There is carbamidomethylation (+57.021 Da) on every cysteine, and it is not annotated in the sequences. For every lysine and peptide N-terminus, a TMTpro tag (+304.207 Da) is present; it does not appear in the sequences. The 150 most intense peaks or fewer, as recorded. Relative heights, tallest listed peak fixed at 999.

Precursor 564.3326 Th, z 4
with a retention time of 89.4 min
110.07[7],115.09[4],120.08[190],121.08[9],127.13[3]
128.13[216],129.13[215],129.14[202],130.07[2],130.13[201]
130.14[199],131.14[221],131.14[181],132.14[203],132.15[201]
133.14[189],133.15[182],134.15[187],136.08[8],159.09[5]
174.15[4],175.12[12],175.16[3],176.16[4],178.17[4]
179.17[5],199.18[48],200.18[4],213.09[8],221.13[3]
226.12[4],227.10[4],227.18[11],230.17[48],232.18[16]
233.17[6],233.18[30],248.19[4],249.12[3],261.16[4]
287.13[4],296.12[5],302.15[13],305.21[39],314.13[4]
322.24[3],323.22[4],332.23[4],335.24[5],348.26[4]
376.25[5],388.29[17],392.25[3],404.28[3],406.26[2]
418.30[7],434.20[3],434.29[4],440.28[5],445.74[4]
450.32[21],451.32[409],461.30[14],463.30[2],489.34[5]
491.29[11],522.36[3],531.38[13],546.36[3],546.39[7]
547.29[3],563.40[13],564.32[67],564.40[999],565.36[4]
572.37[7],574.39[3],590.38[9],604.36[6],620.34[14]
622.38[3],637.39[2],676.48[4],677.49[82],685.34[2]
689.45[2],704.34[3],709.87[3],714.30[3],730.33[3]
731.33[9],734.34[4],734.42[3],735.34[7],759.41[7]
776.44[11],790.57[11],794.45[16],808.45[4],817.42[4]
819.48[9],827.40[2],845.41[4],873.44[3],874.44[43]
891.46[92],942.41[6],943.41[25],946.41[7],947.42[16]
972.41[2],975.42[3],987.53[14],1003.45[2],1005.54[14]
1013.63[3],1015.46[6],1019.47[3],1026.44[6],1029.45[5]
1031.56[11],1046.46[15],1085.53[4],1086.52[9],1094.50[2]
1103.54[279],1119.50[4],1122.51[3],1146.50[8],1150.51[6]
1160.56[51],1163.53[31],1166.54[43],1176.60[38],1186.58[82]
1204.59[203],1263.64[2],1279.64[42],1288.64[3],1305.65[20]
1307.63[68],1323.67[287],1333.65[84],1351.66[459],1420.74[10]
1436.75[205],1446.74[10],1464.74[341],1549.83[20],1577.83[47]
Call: WERDPDTFLIIIK (0.99)
PTMs: only the fixed ones; Share of listed intensity explained: 74%; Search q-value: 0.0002; Measured neutral mass: 2253.301 Da
Labelled peaks:
imm(F): 120.08
imm(F) isotope: 121.08
reporter ion: 127.13
reporter ion: 128.13
reporter ion: 129.13
reporter ion: 129.14
reporter ion: 130.13
reporter ion: 130.14
reporter ion: 131.14
reporter ion: 131.14
reporter ion: 132.14
reporter ion: 132.15
reporter ion: 133.14
reporter ion: 133.15
reporter ion: 134.15
imm(W): 159.09
LI-CO internal: 199.18
LI-CO internal isotope: 200.18
DP internal: 213.09
TF-CO internal: 221.13
LI internal: 227.18
FL-CO internal: 233.17
TF internal: 249.12
FL internal: 261.16
PDT-H2O internal: 296.12
intact tag: 305.21
PDT internal: 314.13
y1-NH3: 434.29
y1: 451.32
a1: 463.30
b1: 491.29
y2-H2O: 546.39
b2: 620.34
y3: 677.49
b3-NH3: 759.41
b3: 776.44
y4: 790.57
b4-NH3: 874.44
b4: 891.46
b6-H2O: 1085.53
b6-NH3: 1086.52
b6: 1103.54
a7: 1176.60
b7-H2O: 1186.58
b7: 1204.59
a8: 1323.67
b8-H2O: 1333.65
b8: 1351.66
a9: 1436.75
b9-H2O: 1446.74
b9: 1464.74
a10: 1549.83
b10: 1577.83

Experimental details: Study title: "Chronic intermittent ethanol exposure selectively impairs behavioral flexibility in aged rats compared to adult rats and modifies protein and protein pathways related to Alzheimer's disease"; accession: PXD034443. Organism(s): Rattus norvegicus. Experimental condition: material: hippocampus; time: aged (70 weeks old at start); tmt mix: ethanol gavage and water gavage rats; fraction: 10. Cleavage enzyme: trypsin. Data were collected on Q Exactive HF.